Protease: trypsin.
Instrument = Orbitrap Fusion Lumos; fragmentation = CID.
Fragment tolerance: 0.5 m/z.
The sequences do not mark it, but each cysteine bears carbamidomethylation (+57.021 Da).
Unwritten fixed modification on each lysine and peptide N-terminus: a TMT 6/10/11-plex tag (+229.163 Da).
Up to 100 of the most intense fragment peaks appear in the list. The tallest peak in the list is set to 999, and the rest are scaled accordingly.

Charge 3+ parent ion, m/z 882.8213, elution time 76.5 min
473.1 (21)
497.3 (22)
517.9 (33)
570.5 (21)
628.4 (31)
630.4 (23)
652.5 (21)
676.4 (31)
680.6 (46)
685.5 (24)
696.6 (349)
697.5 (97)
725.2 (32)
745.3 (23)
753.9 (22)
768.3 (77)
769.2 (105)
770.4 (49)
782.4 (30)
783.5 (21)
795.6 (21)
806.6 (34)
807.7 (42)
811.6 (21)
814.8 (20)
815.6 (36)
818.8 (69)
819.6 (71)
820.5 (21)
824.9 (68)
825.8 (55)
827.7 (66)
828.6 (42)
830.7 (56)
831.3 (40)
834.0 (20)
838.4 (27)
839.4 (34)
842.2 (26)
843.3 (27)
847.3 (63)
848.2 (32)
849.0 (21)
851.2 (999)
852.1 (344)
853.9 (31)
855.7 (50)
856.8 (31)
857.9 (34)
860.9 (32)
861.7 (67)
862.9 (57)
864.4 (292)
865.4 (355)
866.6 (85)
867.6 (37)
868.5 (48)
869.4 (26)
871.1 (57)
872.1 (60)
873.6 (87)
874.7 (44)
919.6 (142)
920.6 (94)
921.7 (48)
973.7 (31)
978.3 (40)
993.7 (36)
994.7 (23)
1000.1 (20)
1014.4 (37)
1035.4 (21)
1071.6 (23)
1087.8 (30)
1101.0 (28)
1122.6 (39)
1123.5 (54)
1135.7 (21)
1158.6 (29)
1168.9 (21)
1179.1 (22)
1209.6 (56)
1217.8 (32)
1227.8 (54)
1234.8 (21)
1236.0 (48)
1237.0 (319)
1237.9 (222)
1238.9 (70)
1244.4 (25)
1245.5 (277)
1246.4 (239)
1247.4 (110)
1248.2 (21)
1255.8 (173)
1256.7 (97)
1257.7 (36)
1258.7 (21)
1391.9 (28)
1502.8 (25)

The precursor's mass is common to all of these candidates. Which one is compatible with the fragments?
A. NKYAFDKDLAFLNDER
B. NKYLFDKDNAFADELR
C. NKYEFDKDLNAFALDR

Choice C, NKYEFDKDLNAFALDR. The matched b and y ions number 6 for A, 4 for B and 18 for C.

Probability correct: 0.99
Peak assignments: 696.6 = y10(2+) | 806.6 = y7 | 864.4 = b3 or b8(2+) | 919.6 = y8 | 920.6 = y8 13C | 993.7 = b4 | 994.7 = b4 13C | 1237.0 = b15(2+) | 1255.8 = b6 | 1256.7 = b6 13C | 1391.9 = y10